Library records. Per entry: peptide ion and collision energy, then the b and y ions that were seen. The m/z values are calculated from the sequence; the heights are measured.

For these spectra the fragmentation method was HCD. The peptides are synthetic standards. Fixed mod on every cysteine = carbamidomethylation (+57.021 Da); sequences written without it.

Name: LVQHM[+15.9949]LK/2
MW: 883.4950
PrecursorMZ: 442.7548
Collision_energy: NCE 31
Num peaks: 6
147.113 100 y1
213.160 29 b2
386.213 36 y6 2+
407.232 23 y3
544.291 33 y4
672.350 51 y5

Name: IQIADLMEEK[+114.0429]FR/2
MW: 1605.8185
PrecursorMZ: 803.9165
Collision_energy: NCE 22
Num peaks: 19
175.119 25 y1
242.150 100 b2
322.187 13 y2
355.234 39 b3
426.271 15 b4
541.298 28 b5
564.325 15 y3
654.382 16 b6
683.345 58 y10 2+
693.368 25 y4
747.375 47 y11 2+
785.423 24 b7
822.410 45 y5
953.451 69 y6
1066.535 30 y7
1181.562 45 y8
1252.599 86 y9
1285.646 16 b10
1365.683 91 y10

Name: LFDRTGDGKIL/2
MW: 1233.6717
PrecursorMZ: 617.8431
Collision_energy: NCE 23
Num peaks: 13
245.186 14 y2
261.160 4 b2
430.253 2 y8 2+
430.302 10 y4
487.767 1 y9 2+
495.754 41 b9 2+
532.288 1 b4
552.296 100 b10 2+
561.301 7 y10 2+
805.384 14 b7
862.405 4 b8
974.527 2 y9
990.500 22 b9

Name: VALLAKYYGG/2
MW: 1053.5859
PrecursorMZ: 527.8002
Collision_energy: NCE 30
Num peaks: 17
133.061 17 y2
171.113 100 b2
284.197 60 b3
296.124 6 y3
386.205 5 y7 2+
397.281 5 b4
442.747 5 y8 2+
459.187 9 y4
468.318 3 b5
587.282 27 y5
596.413 1 b6
658.320 97 y6
759.476 8 b7
771.404 55 y7
884.488 32 y8
922.540 3 b8
955.525 13 y9

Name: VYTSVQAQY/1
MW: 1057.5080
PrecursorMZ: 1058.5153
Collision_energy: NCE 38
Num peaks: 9
182.081 5 y1
263.139 100 b2
364.187 23 b3
381.177 5 y3
451.219 13 b4
509.235 1 y4
550.287 3 b5
678.346 1 b6
749.383 1 b7